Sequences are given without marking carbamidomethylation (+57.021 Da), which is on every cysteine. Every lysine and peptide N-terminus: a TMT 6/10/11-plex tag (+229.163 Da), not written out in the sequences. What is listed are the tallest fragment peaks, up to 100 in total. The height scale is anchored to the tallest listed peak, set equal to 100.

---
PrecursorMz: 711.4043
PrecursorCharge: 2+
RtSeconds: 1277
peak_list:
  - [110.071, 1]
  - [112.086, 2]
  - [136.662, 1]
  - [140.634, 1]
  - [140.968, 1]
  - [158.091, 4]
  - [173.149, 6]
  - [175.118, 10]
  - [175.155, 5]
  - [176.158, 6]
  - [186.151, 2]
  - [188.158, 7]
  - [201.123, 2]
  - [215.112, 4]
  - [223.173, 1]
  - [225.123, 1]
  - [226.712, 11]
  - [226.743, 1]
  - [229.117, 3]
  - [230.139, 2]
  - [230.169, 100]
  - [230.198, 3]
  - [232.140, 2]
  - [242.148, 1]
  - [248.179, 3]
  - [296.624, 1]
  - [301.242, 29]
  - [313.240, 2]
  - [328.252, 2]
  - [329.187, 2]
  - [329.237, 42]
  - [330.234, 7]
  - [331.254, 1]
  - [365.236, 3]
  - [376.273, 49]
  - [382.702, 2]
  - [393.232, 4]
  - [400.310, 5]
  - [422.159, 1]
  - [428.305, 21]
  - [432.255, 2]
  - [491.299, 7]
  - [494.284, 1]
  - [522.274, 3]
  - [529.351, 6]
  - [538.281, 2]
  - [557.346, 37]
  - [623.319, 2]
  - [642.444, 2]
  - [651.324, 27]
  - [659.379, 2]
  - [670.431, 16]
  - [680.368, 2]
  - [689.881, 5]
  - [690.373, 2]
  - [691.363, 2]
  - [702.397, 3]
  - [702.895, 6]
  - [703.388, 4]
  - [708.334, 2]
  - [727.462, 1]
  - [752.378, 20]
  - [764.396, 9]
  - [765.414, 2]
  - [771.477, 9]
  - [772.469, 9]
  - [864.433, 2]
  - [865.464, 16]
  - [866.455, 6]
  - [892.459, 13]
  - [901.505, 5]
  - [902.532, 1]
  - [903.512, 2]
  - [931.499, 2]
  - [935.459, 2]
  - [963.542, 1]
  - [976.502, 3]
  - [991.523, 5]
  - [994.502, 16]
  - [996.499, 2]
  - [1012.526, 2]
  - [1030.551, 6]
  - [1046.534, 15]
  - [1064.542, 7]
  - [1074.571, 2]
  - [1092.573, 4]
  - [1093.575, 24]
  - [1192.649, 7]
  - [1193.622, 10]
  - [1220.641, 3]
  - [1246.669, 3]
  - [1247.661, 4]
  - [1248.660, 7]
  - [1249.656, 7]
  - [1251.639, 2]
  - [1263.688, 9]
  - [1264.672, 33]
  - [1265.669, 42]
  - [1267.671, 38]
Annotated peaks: whole tag 230.169; y1 376.273; b1 329.237; b3 557.346; a1 301.242; y3 651.324; y7 1093.575; b2 428.305; y4 752.378; b4 670.431; y6 994.502; y5 865.464; b7 1046.534; b5 771.477; b5 M+1 772.469; y2 491.299; a3 529.351; prec-NH3^2+ 702.895; y5 M+1 866.455; a2 400.310; prec-NH3^2+ M+1 703.388; internal-VE 229.117; prec-H2O^2+ 702.397; internal-VE-CO 201.123; b6 931.499; y7-H2O^2+ 538.281; a6 903.512; a4 642.444
Peptide call: VVELTCDK (confident)
PTMs: only the fixed ones
Chemical formula: C56[13C]8H110N12[15N]2O19S
Monoisotopic mass: 1420.8001 Da
Precursor error: -4.3 ppm
Bond coverage: 7 of 7
Residues whose order the peaks leave open: none

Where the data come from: The sample derives from Arabidopsis thaliana. Experimental condition: material: whole seedlings. Cleaved with trypsin. Fragmentation by HCD; spectra measured on Q Exactive.